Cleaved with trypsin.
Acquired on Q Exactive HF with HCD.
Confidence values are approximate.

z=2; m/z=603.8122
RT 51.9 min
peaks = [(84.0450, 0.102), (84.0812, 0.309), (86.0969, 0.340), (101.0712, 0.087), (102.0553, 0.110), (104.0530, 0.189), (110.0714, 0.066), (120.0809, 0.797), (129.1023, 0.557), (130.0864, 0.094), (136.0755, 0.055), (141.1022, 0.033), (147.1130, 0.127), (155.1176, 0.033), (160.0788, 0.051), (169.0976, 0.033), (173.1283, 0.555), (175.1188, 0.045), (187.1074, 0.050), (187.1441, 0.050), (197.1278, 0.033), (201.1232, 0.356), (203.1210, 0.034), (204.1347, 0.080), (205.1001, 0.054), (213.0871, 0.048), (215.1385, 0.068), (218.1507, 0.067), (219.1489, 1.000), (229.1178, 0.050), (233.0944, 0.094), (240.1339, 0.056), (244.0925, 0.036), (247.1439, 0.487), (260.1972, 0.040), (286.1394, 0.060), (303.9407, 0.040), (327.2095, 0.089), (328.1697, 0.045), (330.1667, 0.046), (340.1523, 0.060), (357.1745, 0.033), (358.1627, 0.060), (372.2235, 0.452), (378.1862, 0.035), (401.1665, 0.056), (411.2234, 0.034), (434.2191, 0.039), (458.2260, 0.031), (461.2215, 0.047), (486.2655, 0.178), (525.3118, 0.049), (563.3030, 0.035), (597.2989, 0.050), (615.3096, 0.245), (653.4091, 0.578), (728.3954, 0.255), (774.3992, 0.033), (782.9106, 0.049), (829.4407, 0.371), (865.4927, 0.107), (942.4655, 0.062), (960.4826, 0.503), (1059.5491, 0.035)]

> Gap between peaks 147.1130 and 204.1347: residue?
Between the peaks lies a gap of 57.0217, matching glycine (G), for which the residue mass is 57.0215.

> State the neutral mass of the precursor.
1205.610 Da, found by subtracting 1.00728 from the m/z and multiplying the difference by 2.

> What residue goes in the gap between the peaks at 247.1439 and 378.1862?
Delta = 131.0423; match: methionine (M) (residue mass 131.0405).

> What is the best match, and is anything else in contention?
FVMTIENPAGK
Conf.: 0.99

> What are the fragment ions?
[(147.11, "y1"), (204.13, "y2"), (372.22, "y4"), (486.27, "y5"), (615.31, "y6"), (728.40, "y7"), (829.44, "y8"), (960.48, "y9"), (1059.55, "y10"), (247.14, "b2"), (378.19, "b3"), (129.10, "y1-H2O"), (130.09, "y1-NH3"), (187.11, "y2-NH3"), (597.30, "y6-H2O"), (942.47, "y9-H2O"), (461.22, "b4-H2O"), (219.15, "a2"), (141.10, "int(PA-CO)"), (169.10, "int(PA)"), (187.14, "int(TI-CO)"), (197.13, "int(TI-H2O)"), (205.10, "int(MT-CO)"), (215.14, "int(TI)"), (233.09, "int(MT)"), (244.09, "int(EN)"), (357.17, "int(IEN)"), (458.23, "int(TIEN)"), (84.05, "E-H2O immonium"), (84.08, "K-NH3 immonium"), (86.10, "L/I immonium"), (102.06, "E immonium"), (104.05, "M immonium"), (120.08, "F immonium")]

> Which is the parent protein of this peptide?
Titin (Ttn, A2ASS6), residues 22634 to 22644.

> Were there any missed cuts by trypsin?
Missed cleavages: none.